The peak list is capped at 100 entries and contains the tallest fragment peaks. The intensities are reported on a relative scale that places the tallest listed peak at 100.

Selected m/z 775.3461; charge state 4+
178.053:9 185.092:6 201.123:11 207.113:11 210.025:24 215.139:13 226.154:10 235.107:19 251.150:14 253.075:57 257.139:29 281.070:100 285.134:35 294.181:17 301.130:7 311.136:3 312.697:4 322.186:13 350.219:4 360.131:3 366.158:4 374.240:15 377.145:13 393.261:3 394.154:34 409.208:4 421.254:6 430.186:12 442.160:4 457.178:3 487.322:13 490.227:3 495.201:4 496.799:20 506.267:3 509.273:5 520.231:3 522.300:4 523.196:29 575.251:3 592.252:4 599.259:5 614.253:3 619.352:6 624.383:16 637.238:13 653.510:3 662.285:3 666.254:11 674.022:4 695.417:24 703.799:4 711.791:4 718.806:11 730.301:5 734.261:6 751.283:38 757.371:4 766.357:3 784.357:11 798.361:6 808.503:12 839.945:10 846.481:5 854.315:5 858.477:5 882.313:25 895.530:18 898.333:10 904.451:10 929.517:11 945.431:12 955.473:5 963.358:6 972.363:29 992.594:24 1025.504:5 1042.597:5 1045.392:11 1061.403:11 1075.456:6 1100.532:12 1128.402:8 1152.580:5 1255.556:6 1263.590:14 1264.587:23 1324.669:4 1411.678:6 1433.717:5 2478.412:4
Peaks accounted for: 185.092 -> internal PS | 201.123 -> internal SI | 251.150 -> internal HL | 253.075 -> a2 | 281.070 -> b2 | 301.130 -> internal HY | 312.697 -> y5^2 | 322.186 -> internal IAH | 350.219 -> internal HLV | 366.158 -> a3 | 374.240 -> y3 | 394.154 -> b3 | 421.254 -> internal AHLV | 442.160 -> b7^2 | 487.322 -> y4 | 495.201 -> a4 | 496.799 -> y9^2 | 523.196 -> b4 | 619.352 -> internal PSIAHL | 624.383 -> y5 | 637.238 -> b5 | 695.417 -> y6 | 734.261 -> b6-H2O | 808.503 -> y7 | 895.530 -> y8 | 963.358 -> b15-H2O^2 | 972.363 -> b15^2 | 992.594 -> y9 | 1045.392 -> b16-NH3^2 | 1433.717 -> y12
Leading candidate: C(pyrocam)HLENDMYTMSHYYDYPSIAHLVQK - fair
Precursor neutral mass: 3097.355 Da

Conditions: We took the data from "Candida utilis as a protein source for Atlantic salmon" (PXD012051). Organism of origin: Salmo salar. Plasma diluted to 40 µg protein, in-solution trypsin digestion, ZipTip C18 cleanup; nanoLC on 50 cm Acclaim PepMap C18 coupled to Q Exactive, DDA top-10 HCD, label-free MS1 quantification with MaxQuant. The sample: material: blood plasma. The peptides result from digestion with trypsin. Tandem mass spectra were obtained on Q Exactive.